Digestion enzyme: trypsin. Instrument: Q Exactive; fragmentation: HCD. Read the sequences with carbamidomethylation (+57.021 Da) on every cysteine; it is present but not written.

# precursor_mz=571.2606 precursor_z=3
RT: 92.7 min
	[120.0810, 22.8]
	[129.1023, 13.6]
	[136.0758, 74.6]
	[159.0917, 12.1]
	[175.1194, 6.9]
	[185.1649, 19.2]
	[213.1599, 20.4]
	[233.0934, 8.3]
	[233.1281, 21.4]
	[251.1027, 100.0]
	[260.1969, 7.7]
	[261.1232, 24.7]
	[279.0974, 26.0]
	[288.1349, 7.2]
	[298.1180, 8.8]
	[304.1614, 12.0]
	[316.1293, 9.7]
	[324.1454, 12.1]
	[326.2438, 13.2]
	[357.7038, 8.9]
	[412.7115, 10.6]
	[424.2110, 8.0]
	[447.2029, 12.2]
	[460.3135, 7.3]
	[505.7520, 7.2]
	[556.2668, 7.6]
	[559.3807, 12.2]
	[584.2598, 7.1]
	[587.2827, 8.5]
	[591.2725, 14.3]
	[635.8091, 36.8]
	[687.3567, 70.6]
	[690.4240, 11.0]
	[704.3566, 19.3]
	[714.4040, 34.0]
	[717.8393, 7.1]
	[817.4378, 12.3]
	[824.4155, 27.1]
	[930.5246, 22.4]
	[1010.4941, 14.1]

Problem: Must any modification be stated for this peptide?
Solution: Negative.

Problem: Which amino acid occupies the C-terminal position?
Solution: Arginine, R.

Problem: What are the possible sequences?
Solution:
  DYYPYWHPTQWR 0.99

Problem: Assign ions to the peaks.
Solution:
immonium Y: 136.0758
immonium W: 159.0917
y1: 175.1194
int. YP-CO: 233.1281
a2: 251.1027
int. YP: 261.1232
b2: 279.0974
int. WH: 324.1454
y6^2: 412.7115
y9^3: 424.2110
int. PYW: 447.2029
y7^2: 505.7520
int. PYWH: 584.2598
y8^2: 587.2827
y9^2: 635.8091
y5: 687.3567
y6: 824.4155
y7: 1010.4941
Probable co-eluting peptide: IVLLLTADER/2 at m/z 571.84, with b2 213.1599, y2 304.1614, b3 326.2438, y5 591.2725, y6 704.3566, y7 817.4378, y8 930.5246